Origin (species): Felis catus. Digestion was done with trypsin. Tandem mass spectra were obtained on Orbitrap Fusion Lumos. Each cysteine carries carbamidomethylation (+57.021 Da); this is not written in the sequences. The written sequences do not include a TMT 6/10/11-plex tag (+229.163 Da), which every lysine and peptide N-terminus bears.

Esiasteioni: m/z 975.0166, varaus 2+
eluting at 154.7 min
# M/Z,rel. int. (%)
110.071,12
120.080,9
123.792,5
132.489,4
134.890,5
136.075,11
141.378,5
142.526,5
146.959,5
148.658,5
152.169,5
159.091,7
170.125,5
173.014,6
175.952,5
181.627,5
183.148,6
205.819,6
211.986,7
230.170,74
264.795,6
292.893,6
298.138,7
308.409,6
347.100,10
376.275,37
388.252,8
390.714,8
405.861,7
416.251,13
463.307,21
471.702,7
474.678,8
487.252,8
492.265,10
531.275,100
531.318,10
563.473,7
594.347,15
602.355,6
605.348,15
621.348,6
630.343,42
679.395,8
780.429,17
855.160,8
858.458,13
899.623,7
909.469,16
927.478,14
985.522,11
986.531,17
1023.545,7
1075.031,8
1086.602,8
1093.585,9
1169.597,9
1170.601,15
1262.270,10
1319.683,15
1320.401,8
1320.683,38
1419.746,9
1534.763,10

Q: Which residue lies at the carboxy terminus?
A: Lysine (K).

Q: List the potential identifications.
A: {"WDVPEAIEWMSK": "almost certain, 99%"}

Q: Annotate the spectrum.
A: 159.091 [immonium W] | 230.170 [tag ion] | 298.138 [internal-PEA] | 376.275 [y1] | 388.252 [a1] | 416.251 [b1] | 463.307 [y2] | 531.275 [b2] | 594.347 [y3] | 602.355 [a3] | 630.343 [b3] | 780.429 [y4] | 909.469 [y5] | 927.478 [b6] | 1093.585 [y7] | 1169.597 [b8] | 1319.683 [y9]

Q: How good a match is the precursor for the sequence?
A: The deviation from the calculated m/z of 975.0158 is +0.8 ppm.

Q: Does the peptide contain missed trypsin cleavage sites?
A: None.

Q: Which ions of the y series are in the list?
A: y1, y2, y3, y4, y5, y7 and y9.